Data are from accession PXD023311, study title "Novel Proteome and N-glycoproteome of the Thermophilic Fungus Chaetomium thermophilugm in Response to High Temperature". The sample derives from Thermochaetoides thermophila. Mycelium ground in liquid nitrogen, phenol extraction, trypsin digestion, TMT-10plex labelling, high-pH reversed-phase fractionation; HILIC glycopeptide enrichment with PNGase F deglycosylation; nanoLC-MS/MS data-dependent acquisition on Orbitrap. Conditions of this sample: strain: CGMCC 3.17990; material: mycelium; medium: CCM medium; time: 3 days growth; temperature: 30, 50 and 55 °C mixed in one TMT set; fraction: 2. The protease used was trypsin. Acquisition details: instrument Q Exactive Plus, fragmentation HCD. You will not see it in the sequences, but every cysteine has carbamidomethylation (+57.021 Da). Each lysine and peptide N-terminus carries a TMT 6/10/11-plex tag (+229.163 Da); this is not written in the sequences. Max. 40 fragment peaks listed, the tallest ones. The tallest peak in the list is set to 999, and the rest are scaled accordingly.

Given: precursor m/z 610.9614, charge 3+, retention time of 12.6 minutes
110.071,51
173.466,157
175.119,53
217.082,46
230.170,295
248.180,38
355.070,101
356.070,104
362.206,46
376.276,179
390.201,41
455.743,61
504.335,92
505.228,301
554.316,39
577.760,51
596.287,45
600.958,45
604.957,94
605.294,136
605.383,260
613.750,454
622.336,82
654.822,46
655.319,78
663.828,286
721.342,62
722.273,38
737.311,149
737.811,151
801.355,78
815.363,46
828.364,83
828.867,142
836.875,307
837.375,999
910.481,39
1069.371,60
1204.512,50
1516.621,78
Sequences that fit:
- CDQGSGSPADTQK and a sodium ion in place of a proton (+21.982 Da), position not fixed by the fragments (highly likely, 90%)
Source protein: Uncharacterized protein (CTHT_0053570, G0SDZ7)
Fragment annotation:
110.071,51 = ?
173.466,157 = ?
175.119,53 = ?
217.082,46 = ?
230.170,295 = whole tag
248.180,38 = ?
355.070,101 = ?
356.070,104 = ?
362.206,46 = a1
376.276,179 = y1
390.201,41 = b1
455.743,61 = y6^2+
504.335,92 = y2
505.228,301 = b2
554.316,39 = ?
577.760,51 = ?
596.287,45 = ?
600.958,45 = ?
604.957,94 = parent-H2O^3+
605.294,136 = parent-H2O^3+ isotope
605.383,260 = y3
613.750,454 = ?
622.336,82 = ?
654.822,46 = y11-H2O^2+
655.319,78 = y11-NH3^2+
663.828,286 = y11^2+
721.342,62 = y12^2+
722.273,38 = ?
737.311,149 = ?
737.811,151 = ?
801.355,78 = ?
815.363,46 = ?
828.364,83 = ?
828.867,142 = ?
836.875,307 = ?
837.375,999 = ?
910.481,39 = y6
1069.371,60 = ?
1204.512,50 = ?
1516.621,78 = ?